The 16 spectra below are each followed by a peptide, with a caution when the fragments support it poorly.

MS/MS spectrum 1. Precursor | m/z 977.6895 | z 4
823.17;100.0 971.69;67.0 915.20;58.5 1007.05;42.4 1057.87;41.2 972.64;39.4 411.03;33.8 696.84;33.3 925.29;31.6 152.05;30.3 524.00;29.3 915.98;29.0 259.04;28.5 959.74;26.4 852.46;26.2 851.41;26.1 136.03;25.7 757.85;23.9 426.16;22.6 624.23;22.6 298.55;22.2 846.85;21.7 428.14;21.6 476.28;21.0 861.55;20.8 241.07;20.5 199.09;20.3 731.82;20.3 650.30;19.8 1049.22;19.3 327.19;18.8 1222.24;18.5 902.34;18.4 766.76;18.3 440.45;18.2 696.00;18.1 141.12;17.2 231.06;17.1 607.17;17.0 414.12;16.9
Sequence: not identified

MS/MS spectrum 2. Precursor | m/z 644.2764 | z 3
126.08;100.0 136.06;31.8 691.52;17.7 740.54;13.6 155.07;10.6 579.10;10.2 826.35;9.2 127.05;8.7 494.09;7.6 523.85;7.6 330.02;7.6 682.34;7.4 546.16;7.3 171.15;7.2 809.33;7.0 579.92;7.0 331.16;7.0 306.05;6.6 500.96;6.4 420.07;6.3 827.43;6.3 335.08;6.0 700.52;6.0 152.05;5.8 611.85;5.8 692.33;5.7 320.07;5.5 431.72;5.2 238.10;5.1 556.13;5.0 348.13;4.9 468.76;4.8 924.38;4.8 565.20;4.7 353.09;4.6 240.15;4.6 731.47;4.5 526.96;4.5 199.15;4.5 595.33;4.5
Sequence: unidentified

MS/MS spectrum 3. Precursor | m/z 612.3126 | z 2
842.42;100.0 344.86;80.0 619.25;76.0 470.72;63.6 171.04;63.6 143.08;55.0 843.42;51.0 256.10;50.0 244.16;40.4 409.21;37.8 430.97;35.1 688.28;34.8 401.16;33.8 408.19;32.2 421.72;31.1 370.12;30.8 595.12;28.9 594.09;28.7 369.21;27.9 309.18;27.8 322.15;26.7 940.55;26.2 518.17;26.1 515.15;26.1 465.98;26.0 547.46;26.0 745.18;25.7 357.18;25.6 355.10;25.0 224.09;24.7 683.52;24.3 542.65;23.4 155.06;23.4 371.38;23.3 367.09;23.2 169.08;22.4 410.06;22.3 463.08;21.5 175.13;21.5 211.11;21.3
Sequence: AVLPGS(+79.97)PIFSR, 99%
Calculated monoisotopic mass: 1222.6111 Da; Precursor mass error: -0.4 ppm; Cleavages seen: 5 of 10
What each peak is: y1 175.13; y3 409.21; y5 619.25; y8 940.55; y8++ 470.72; b2 171.04; y6-H3PO4 688.28; y6-H3PO4++ 344.86; y8-H3PO4 842.42; y8-H3PO4++ 421.72; a2 143.08; a3 256.10

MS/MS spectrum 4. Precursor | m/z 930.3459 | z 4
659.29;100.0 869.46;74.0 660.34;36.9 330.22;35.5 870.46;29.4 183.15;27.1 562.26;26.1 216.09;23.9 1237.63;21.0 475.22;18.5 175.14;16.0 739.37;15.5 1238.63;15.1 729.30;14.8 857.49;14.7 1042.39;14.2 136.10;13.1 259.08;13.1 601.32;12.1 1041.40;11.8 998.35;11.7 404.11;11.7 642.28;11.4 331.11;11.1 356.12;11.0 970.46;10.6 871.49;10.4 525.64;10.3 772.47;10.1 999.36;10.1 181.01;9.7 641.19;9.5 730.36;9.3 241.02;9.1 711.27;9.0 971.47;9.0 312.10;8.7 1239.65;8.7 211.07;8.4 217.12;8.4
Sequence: unidentified

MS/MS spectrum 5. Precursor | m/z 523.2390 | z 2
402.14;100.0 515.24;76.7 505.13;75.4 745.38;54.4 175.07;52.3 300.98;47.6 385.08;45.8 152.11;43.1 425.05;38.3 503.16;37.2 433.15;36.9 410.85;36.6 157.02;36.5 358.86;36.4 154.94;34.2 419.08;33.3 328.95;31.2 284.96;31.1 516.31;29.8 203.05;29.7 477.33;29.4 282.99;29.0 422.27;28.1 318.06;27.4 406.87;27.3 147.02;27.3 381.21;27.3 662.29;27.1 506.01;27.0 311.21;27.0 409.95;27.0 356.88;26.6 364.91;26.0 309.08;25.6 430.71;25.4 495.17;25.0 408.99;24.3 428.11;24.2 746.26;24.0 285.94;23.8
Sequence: SDT(+79.97)FINLR, 95%
Calculated monoisotopic mass: 1044.4641 Da; Precursor mass error: -0.6 ppm; Cleavages seen: 4 of 7
What each peak is: y3 402.14; y4 515.24; y5 662.29; y6++ 422.27; b2 203.05; y1-H2O 157.02; y6-H3PO4 745.38; y7-H3PO4++ 430.71; b4-H3PO4 433.15; y1 or a2 175.07; y4 13C 516.31; y6-H3PO4 13C 746.26

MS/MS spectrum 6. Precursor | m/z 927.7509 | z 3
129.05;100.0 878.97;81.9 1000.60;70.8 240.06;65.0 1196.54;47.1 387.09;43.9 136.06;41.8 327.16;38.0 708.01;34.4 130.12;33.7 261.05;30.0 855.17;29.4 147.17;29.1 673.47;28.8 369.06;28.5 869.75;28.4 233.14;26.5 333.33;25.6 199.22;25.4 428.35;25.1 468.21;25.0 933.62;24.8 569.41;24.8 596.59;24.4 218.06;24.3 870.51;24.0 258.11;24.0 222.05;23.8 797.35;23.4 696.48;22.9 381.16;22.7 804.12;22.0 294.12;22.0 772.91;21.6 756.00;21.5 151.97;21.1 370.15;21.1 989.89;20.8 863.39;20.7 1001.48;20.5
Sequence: unidentified

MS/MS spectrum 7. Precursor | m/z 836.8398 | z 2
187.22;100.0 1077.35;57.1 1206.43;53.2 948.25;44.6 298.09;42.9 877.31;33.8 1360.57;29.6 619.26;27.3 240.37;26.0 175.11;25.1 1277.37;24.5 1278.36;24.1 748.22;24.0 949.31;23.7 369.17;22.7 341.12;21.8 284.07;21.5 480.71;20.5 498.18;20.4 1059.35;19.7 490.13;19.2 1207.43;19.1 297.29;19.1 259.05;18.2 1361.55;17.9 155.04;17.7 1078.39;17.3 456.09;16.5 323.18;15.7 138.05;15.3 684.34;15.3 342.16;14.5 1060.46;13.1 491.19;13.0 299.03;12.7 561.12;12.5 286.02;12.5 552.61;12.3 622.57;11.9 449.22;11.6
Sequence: T(+79.97)LTAEEAEEEWER, 60%; else TLT(+79.97)AEEAEEEWER, 40%
Same sequence; the site is what is uncertain.
What each peak is (top candidate): y1 175.11; y3 490.13; y4 619.26; y5 748.22; y6 877.31; y7 948.25; y8 1077.35; y9 1206.43; y10 1277.37; y2-H2O 286.02; y8-H2O 1059.35; b3-H3PO4 298.09; b4-H3PO4 369.17; b4-H2O 449.22; b5-H3PO4 498.18; y7 13C 949.31; y8-H2O 13C 1060.46; y8 13C 1078.39; y9 13C 1207.43; y10 13C 1278.36

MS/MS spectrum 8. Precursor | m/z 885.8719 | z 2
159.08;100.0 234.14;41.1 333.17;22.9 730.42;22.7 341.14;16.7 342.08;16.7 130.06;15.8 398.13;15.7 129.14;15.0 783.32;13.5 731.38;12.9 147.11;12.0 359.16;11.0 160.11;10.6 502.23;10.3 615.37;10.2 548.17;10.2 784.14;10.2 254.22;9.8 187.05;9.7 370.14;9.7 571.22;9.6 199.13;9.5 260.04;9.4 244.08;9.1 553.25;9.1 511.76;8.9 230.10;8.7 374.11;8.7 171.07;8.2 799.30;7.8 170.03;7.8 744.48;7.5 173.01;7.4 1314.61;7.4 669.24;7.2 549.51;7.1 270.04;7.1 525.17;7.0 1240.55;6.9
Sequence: ATWGDGGDNS(+79.97)PSNVVSK, 95%
Calculated monoisotopic mass: 1769.7258 Da; Precursor mass error: +2.0 ppm; Cleavages seen: 7 of 16
What each peak is: y1 147.11; y2 234.14; y3 333.17; y7 730.42; y12 1240.55; b2 173.01; b3 359.16; y1-H2O 129.14; y1-NH3 130.06; y6-H2O 615.37; y8-H3PO4 799.30; y13-H2O++ 669.24; y14-H3PO4 1314.61; b3-H2O 341.14; b4-H2O 398.13; b6-NH3 571.22; immonium W 159.08; y7 13C 731.38

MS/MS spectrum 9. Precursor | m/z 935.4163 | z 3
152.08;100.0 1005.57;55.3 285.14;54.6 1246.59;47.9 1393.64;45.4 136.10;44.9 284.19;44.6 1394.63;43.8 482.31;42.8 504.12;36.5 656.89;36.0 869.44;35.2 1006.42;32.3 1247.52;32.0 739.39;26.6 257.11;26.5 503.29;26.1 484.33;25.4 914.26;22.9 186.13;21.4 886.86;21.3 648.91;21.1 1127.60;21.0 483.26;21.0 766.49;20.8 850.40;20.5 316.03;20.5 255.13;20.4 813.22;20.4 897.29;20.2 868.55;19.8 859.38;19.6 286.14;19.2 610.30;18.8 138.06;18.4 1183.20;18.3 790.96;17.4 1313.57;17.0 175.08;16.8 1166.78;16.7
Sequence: HFSQS(+79.97)EDTGNEVFGALHEEQPLPR, 50%; else HFS(+79.97)QSEDTGNEVFGALHEEQPLPR, 40%; else HFSQSEDT(+79.97)GNEVFGALHEEQPLPR, 10%
Same sequence; the site is what is uncertain.
What each peak is (top candidate): y1 175.08; y4 482.31; y5 610.30; y6 739.39; y8 1005.57; y8++ 503.29; y11 1246.59; y12 1393.64; y16++ 897.29; b2 285.14; y2-NH3 255.13; y7-H2O 850.40; b7-H3PO4 813.22; b8-H3PO4 914.26; b12-H3PO4 1313.57; a2 257.11; b11++ or b18-H3PO4+++ 656.89; y15++ or y7 868.55; y8 13C 1006.42; y11 13C 1247.52; y12 13C 1394.63

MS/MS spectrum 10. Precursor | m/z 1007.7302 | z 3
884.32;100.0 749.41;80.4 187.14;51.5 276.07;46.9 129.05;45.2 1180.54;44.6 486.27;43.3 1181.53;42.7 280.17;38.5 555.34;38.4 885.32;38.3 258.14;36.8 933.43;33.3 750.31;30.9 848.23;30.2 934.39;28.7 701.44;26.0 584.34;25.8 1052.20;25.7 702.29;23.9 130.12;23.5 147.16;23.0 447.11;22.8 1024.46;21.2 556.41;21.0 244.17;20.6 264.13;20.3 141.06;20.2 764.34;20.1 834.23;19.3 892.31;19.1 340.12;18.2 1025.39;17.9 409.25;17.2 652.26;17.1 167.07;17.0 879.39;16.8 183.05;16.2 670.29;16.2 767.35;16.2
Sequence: not identified

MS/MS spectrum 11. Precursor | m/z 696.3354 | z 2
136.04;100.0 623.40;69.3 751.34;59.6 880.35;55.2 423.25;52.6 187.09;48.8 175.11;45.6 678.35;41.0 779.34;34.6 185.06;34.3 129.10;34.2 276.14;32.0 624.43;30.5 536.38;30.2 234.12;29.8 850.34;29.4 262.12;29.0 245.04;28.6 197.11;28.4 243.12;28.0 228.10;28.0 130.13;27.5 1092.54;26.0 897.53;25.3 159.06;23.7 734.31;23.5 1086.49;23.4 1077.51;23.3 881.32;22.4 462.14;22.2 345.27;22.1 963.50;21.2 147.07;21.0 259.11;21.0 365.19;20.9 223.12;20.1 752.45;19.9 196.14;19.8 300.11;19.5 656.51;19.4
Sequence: unidentified

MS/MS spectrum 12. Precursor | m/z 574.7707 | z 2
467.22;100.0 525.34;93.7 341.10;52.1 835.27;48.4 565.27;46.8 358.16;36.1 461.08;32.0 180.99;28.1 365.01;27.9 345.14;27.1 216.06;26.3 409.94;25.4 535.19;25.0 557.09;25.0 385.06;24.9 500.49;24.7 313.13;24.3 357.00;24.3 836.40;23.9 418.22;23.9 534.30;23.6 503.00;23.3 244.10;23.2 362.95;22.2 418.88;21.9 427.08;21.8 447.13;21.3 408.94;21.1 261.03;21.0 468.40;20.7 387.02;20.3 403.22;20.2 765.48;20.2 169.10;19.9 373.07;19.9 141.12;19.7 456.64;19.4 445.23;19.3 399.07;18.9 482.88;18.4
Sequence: SQPASIPGS(+79.97)PK, 98%
Calculated monoisotopic mass: 1147.5275 Da; Precursor mass error: -0.5 ppm; Cleavages seen: 5 of 10
What each peak is: y2 244.10; y5 565.27; y7 765.48; y8 836.40; y8++ 418.88; b2 216.06; b3 or y3-H3PO4 313.13; y5-H3PO4 or y9++ 467.22; precursor-H3PO4++ 525.34

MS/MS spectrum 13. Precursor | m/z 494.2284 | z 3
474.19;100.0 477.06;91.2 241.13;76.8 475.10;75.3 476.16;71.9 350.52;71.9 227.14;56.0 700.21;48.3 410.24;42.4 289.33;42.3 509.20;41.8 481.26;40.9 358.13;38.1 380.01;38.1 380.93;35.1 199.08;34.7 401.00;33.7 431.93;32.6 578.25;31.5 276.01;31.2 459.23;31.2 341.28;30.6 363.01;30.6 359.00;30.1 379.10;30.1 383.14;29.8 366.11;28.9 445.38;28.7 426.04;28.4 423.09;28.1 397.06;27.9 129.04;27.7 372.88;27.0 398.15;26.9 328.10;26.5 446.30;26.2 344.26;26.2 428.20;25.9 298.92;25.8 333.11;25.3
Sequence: RSPSVSS(+79.97)PEPTEK, 45%; else RSPSVS(+79.97)SPEPTEK, 30%; else RSPS(+79.97)VSSPEPTEK, 5%; else RS(+79.97)PSVSSPEPTEK, 5%
Same sequence; the site is what is uncertain.
What each peak is (top candidate): y2 276.01; y4 474.19; y6 700.21; y6++ 350.52; b3 341.28; b4 428.20; a1 or y1-H2O 129.04

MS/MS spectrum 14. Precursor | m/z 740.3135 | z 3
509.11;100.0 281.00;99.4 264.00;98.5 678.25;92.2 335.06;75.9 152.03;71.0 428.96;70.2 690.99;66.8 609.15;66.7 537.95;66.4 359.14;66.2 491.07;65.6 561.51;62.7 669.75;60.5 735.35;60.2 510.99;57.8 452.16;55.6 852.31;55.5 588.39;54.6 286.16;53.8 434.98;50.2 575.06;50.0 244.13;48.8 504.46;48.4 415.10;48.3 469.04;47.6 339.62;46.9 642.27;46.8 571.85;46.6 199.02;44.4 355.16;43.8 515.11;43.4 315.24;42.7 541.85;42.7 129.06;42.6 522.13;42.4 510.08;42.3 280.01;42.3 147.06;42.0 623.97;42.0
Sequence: ERGPS(+79.97)PEGSSSSESSPEHAPK, 35%; else ERGPSPEGSSSSESS(+79.97)PEHAPK, 15%; else ERGPSPEGSSSS(+79.97)ESSPEHAPK, 10%; else ERGPSPEGS(+79.97)SSSESSPEHAPK, 10%
Same sequence; the site is what is uncertain.
What each peak is (top candidate): y1 147.06; y2 244.13; y4 452.16; y6 678.25; y8 852.31; y12+++ 415.10; b2 286.16; y1-H2O 129.06; y3 or a3 315.24

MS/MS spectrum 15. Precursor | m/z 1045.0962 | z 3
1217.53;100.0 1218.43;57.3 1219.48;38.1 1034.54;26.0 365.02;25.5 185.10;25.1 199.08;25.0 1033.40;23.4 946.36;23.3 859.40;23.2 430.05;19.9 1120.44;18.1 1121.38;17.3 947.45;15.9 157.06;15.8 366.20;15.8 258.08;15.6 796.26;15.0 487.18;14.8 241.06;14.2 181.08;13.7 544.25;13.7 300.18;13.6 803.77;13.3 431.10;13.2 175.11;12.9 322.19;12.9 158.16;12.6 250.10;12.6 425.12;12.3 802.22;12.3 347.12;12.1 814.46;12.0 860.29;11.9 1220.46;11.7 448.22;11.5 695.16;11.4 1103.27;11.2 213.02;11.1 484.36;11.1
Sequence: unassigned

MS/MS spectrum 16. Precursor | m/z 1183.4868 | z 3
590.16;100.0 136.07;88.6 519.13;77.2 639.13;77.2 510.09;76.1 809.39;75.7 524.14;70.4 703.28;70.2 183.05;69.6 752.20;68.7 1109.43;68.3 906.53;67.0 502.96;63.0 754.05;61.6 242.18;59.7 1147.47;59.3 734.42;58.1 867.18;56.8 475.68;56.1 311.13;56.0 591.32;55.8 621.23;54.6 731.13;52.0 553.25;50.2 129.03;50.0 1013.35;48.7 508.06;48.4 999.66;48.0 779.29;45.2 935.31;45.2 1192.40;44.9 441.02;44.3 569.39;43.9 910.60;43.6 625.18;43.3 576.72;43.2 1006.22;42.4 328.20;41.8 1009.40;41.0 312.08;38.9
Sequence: no peptide assigned

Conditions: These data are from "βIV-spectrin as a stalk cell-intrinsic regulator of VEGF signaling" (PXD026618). Organism: Mus musculus. What were the spectra measured on? Orbitrap Fusion Lumos. The fragment scans are low resolution (about ±0.5 m/z).